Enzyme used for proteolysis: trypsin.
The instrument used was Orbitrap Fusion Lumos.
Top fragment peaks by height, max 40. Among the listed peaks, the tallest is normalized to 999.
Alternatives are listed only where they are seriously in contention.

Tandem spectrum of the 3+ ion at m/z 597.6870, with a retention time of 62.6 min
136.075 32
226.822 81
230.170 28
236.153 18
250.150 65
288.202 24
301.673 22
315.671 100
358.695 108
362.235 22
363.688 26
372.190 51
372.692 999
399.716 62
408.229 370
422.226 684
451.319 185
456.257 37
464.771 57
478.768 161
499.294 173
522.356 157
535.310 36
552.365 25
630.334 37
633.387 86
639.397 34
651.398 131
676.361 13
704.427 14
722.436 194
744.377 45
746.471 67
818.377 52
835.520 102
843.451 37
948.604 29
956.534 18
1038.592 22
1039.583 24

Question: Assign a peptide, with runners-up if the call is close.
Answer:
#1 (tmtpro)-GHMNVLLAEAK(tmtpro): near certain, 99%

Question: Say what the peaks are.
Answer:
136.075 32 ?
226.822 81 ?
230.170 28 ?
236.153 18 ?
250.150 65 b2²⁺
288.202 24 ?
301.673 22 ?
315.671 100 b3²⁺
358.695 108 ?
362.235 22 b1
363.688 26 b4-H2O²⁺
372.190 51 ?
372.692 999 b4²⁺
399.716 62 ?
408.229 370 ?
422.226 684 b5²⁺
451.319 185 y1
456.257 37 ?
464.771 57 ?
478.768 161 b6²⁺
499.294 173 b2
522.356 157 y2
535.310 36 b7²⁺
552.365 25 ?
630.334 37 b3
633.387 86 y3-H2O
639.397 34 ?
651.398 131 y3
676.361 13 ?
704.427 14 y4-H2O
722.436 194 y4
744.377 45 b4
746.471 67 ?
818.377 52 ?
835.520 102 y5
843.451 37 b5
948.604 29 y6
956.534 18 b6
1038.592 22 ?
1039.583 24 ?

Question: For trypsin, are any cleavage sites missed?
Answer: No.

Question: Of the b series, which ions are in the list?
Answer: b1, b2, b3, b4, b5, b6 and b7.

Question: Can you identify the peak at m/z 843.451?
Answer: The ion b5 accounts for m/z 843.451: the first 5 residues (GHMNV), charge 1+.